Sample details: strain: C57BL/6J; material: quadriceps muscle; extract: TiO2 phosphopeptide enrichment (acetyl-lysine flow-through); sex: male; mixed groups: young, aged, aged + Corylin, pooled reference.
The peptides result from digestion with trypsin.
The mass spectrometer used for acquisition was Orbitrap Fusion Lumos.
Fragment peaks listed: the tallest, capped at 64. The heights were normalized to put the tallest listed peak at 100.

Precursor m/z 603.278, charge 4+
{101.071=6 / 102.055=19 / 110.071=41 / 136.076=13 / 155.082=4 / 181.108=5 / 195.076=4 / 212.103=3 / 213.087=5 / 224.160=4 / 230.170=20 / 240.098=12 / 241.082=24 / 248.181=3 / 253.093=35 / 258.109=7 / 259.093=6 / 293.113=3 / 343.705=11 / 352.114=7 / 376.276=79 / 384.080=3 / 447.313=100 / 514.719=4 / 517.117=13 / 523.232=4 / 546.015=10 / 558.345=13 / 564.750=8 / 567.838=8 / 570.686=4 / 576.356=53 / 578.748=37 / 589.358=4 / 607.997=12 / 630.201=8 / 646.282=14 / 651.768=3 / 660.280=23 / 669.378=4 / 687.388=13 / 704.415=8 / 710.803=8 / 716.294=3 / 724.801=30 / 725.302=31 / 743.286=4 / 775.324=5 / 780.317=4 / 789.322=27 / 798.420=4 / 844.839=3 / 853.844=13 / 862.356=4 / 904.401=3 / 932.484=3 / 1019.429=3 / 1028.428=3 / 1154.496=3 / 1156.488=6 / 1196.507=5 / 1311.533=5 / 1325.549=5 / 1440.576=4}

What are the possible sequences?
HDC(mmts)DLLREQYEEEQEAK(tmt)
Conf.: near certain

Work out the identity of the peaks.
[(101.071, "imm. Q"), (102.055, "imm. E"), (110.071, "imm. H"), (136.076, "imm. Y"), (224.160, "y2^2"), (230.170, "intact tag"), (240.098, "internal EQ-H2O"), (241.082, "internal EE-H2O"), (253.093, "b2"), (258.109, "internal EQ"), (259.093, "internal EE"), (293.113, "internal YE"), (343.705, "y4-H2O^2"), (376.276, "y1"), (384.080, "b3-H2O"), (447.313, "y2"), (514.719, "b8^2"), (517.117, "b4"), (558.345, "y3-H2O"), (576.356, "y3"), (578.748, "b9^2"), (630.201, "b5"), (651.768, "b10-NH3^2"), (660.280, "b10^2"), (687.388, "y4-NH3"), (704.415, "y4"), (716.294, "b11-NH3^2"), (724.801, "b11^2"), (725.302, "b11^2 isotope"), (743.286, "b6"), (780.317, "b12-H2O^2"), (789.322, "b12^2"), (844.839, "b13-H2O^2"), (853.844, "b13^2"), (1028.428, "b8"), (1156.488, "b9")]

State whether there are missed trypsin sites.
1 in total, after R7.

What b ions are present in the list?
b2, b4, b5, b6, b8, b9, b10, b11, b12 and b13.